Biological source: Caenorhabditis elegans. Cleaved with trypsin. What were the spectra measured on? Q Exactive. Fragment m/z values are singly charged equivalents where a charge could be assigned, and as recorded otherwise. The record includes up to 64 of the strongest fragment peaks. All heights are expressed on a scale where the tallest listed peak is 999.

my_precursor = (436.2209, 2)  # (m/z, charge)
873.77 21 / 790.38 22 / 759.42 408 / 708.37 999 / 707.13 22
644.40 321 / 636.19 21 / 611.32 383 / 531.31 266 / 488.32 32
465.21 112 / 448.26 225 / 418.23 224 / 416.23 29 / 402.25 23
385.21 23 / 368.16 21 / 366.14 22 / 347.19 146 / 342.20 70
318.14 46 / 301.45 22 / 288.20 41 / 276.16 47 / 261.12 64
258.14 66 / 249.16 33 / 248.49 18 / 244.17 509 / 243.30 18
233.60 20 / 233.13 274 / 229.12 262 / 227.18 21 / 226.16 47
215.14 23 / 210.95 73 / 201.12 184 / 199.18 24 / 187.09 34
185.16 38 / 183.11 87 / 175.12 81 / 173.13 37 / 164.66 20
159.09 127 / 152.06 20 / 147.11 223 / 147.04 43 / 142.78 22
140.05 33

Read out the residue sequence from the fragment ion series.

The 2+ precursor ion, m/z 436.2209, has neutral mass 870.427 Da.

The y-ion series, read from the C-terminus, with a start of 19.018 (water plus a proton):
y1 147.11: +128.09 = K
y2 244.17: +97.06 = P
y4 448.26: +204.09 = a gap, perhaps F + G
y5 611.32: +163.06 = Y
y6 708.37: +97.05 = P
Step from the final y ion to the whole peptide (MH+): 163.06 = Y

Partial sequence: YPY{204.09}PK.

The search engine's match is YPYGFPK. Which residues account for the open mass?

Gap 204.09 -> GF (204.090)
Whole peptide: calculated 870.428 Da, measured 870.427.

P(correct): 95%
Peak identities: 708.37 y6; 244.17 y2; 611.32 y5; 233.13 a2; 448.26 y4; 147.11 y1; 465.21 internal PYGF; 261.12 b2; 226.16 y2-H2O; 318.14 internal PYG; 368.16 internal YGF